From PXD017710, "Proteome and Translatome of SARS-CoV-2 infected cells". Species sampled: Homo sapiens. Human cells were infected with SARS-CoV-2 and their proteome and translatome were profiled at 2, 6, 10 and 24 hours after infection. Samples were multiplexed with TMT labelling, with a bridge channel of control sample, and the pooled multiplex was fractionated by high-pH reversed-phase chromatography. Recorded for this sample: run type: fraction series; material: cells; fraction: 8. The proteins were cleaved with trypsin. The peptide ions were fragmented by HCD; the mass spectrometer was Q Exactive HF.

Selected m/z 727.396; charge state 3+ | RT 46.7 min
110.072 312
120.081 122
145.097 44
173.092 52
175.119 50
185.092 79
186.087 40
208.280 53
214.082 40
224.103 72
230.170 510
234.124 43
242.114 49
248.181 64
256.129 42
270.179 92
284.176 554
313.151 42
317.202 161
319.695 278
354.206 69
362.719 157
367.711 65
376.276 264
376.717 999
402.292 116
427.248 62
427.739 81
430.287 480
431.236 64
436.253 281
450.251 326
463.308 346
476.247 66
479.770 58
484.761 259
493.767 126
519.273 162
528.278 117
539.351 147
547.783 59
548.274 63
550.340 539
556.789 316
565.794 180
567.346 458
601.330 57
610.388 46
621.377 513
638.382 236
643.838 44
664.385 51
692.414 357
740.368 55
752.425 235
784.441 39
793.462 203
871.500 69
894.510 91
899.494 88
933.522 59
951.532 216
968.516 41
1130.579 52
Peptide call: (+229.16)-SIHANFSSGVGTTAASSK(+229.16) (near certain)
Mods: a TMT 6/10/11-plex tag on the N-terminus and a TMT 6/10/11-plex tag on K18
Chemical formula: C88[13C]8H156N24[15N]2O31
Theoretical neutral mass: 2179.1639 Da
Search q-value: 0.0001
Source protein: Ankyrin repeat and KH domain-containing protein 1 (ANKHD1, Q8IWZ3)
Fragment assignments: 376.276 [y_1 +K(+229.16)]; 463.308 [y_2 +S]; 550.340 [y_3 +S]; 621.377 [y_4 +A]; 692.414 [y_5 +A]; 793.462 [y_6 +T]; 894.510 [y_7 +T]; 951.532 [y_8 +G]; 317.202 [b_1 +(+229.16)-S]; 430.287 [b_2 +I]; 567.346 [b_3 +H]; 284.176 [b_3^2+]; 638.382 [b_4 +A]; 319.695 [b_4^2+]; 752.425 [b_5 +N]; 376.717 [b_5^2+]; 899.494 [b_6 +F]; 450.251 [b_6^2+]; 493.767 [b_7^2+ +S]; 1130.579 [b_9 +SG]; 565.794 [b_9^2+]; 643.838 [b_11^2+ +VG]; 933.522 [y_8-18]; 367.711 [b_5-18^2+]; 968.516 [b_7-18]; 484.761 [b_7-18^2+]; 528.278 [b_8-18^2+]; 556.789 [b_9-18^2+]; 402.292 [a_2]; 539.351 [a_3]; 610.388 [a_4]; 871.500 [a_6]; 145.097 [int TA-28]; 173.092 [int TA]; 186.087 [int AN]; 110.072 [immonium H]; 120.081 [immonium F]; 230.170 [intact tag]